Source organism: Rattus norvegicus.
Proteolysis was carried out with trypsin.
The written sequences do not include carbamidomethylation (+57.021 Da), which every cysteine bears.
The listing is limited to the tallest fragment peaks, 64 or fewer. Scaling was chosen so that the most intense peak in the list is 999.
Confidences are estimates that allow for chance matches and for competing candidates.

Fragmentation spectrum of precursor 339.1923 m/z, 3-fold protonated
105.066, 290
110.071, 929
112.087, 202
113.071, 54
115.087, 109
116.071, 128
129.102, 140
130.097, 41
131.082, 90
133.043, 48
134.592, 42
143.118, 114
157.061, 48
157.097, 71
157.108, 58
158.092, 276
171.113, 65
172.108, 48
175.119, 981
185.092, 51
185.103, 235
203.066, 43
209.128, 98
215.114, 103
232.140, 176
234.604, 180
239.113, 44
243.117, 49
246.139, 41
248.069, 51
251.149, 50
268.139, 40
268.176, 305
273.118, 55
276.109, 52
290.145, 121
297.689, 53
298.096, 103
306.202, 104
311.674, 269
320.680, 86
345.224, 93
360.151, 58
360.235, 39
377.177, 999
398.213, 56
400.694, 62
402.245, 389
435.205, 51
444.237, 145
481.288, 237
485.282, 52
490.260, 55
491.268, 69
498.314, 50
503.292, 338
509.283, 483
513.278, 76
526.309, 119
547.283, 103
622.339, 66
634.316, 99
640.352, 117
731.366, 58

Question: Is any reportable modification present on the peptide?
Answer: No, there is none to report.

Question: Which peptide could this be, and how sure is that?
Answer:
* KRPSGISDR	0.99

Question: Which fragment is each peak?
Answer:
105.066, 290 ?
110.071, 929 ?
112.087, 202 Imm-R-NH3
113.071, 54 ?
115.087, 109 ?
116.071, 128 ?
129.102, 140 ?
130.097, 41 ?
131.082, 90 ?
133.043, 48 ?
134.592, 42 b2-NH3 2+
143.118, 114 ?
157.061, 48 ?
157.097, 71 ?
157.108, 58 y1-H2O
158.092, 276 y1-NH3
171.113, 65 ?
172.108, 48 ?
175.119, 981 y1
185.092, 51 ?
185.103, 235 ?
203.066, 43 ?
209.128, 98 ?
215.114, 103 ?
232.140, 176 ?
234.604, 180 ?
239.113, 44 ?
243.117, 49 ?
246.139, 41 ?
248.069, 51 ?
251.149, 50 ?
268.139, 40 ?
268.176, 305 b2-NH3
273.118, 55 y2-NH3
276.109, 52 ?
290.145, 121 y2
297.689, 53 ?
298.096, 103 ?
306.202, 104 ?
311.674, 269 ?
320.680, 86 ?
345.224, 93 ?
360.151, 58 y3-NH3
360.235, 39 ?
377.177, 999 y3
398.213, 56 int(RPSG)
400.694, 62 ?
402.245, 389 ?
435.205, 51 ?
444.237, 145 y8 2+
481.288, 237 ?
485.282, 52 ?
490.260, 55 y4
491.268, 69 ?
498.314, 50 a5
503.292, 338 ?
509.283, 483 b5-NH3
513.278, 76 ?
526.309, 119 b5
547.283, 103 y5
622.339, 66 ?
634.316, 99 y6
640.352, 117 ?
731.366, 58 y7

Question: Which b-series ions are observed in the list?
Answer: b5.

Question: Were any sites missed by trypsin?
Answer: 1, C-terminal to K1.

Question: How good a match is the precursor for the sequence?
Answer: The m/z should be 339.1930 in theory, so the error is -1.9 ppm.

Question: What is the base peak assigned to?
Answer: Ion: y3. m/z: 377.177. Corresponds to the last 3 residues (SDR), charge 1+.